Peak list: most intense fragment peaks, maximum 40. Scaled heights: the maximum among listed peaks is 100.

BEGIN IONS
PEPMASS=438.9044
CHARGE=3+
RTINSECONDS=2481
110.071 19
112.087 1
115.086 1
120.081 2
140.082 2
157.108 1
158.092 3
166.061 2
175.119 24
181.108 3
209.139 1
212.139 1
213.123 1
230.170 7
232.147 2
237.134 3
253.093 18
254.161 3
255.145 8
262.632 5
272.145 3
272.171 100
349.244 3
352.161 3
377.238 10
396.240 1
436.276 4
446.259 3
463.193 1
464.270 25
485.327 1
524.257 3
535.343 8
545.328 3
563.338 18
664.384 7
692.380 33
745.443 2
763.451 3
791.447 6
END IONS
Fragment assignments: 175.119 = y1 +R; 272.171 = y2 +P; 524.257 = y4 +HD; 262.632 = y4++; 377.238 = b1 +[+229.1629]-F; 464.270 = b2 +S; 563.338 = b3 +V; 692.380 = b4 +E; 791.447 = b5 +V; 157.108 = y1-H2O; 158.092 = y1-NH3; 254.161 = y2-H2O; 255.145 = y2-NH3; 446.259 = b2-H2O; 545.328 = b3-H2O; 349.244 = a1; 436.276 = a2; 535.343 = a3; 664.384 = a4; 763.451 = a5; 209.139 = internal-VH-CO; 237.134 = internal-VH; 253.093 = internal-HD; 352.161 = internal-VHD; 110.071 = Imm-H; 112.087 = Imm-R-NH3; 120.081 = Imm-F; 230.170 = whole tag
Rank 1: [+229.1629]-FSVEVHDPR (99%)
Molecular formula: C56[13C]4H92N15[15N]O17
Share of listed intensity explained: 94%
Backbone bonds with an ion: 7 of 8
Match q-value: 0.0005
Neutral mass: 1313.691 Da
Order not fixed by the main ion series: H6-D7

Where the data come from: The study covers Homo sapiens and Mus musculus. Sample conditions: method: TMT isobaric labelling, high pH reversed-phase fractionation, nanoLC-MS/MS DDA; fraction: fraction 10. Protease: trypsin. The spectra were recorded with HCD fragmentation.